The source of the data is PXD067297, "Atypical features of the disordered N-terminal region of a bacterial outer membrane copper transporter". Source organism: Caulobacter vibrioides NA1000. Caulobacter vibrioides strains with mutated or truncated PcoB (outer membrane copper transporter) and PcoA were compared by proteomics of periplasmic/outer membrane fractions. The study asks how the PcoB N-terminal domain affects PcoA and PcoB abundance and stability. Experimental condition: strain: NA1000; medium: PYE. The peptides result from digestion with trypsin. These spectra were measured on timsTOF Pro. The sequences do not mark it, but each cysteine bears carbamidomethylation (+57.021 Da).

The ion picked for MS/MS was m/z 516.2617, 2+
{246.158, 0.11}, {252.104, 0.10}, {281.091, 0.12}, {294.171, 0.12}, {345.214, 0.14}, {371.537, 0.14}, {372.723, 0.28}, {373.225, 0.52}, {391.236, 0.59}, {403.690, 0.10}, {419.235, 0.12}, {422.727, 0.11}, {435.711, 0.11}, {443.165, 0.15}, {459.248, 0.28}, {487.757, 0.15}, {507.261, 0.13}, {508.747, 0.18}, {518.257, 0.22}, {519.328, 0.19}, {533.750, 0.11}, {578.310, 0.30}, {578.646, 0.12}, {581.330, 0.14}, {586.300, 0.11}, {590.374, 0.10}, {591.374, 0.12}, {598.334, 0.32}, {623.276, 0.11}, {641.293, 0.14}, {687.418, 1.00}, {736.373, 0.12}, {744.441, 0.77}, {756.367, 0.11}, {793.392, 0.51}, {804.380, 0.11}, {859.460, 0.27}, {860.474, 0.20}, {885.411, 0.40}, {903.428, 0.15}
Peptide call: DGDGPAKPFK
Certainty: very strong
Formula: C46H70N12O15; Monoisotopic mass: 1030.5084 Da; Precursor error: +0.5 ppm; Matched intensity: 50%; Protein: DEAD-box RNA helicase-like protein (CCNA_01546, A0A0H3C896); Residues: 706-715; Taxon: Caulobacter vibrioides; Residues whose order the peaks leave open: D1-G2, P8-F9
Fragment annotation:
{246.158, 0.11} <none>, {252.104, 0.10} <none>, {281.091, 0.12} <none>, {294.171, 0.12} <none>, {345.214, 0.14} <none>, {371.537, 0.14} <none>, {372.723, 0.28} <y7²⁺>, {373.225, 0.52} <y3-H2O>, {391.236, 0.59} <y3>, {403.690, 0.10} <none>, {419.235, 0.12} <none>, {422.727, 0.11} <none>, {435.711, 0.11} <none>, {443.165, 0.15} <none>, {459.248, 0.28} <none>, {487.757, 0.15} <none>, {507.261, 0.13} <precursor-H2O²⁺>, {508.747, 0.18} <none>, {518.257, 0.22} <none>, {519.328, 0.19} <y4>, {533.750, 0.11} <none>, {578.310, 0.30} <none>, {578.646, 0.12} <none>, {581.330, 0.14} <none>, {586.300, 0.11} <none>, {590.374, 0.10} <y5>, {591.374, 0.12} <none>, {598.334, 0.32} <none>, {623.276, 0.11} <b7-H2O>, {641.293, 0.14} <b7>, {687.418, 1.00} <y6>, {736.373, 0.12} <none>, {744.441, 0.77} <y7>, {756.367, 0.11} <none>, {793.392, 0.51} <none>, {804.380, 0.11} <none>, {859.460, 0.27} <y8>, {860.474, 0.20} <none>, {885.411, 0.40} <b9>, {903.428, 0.15} <none>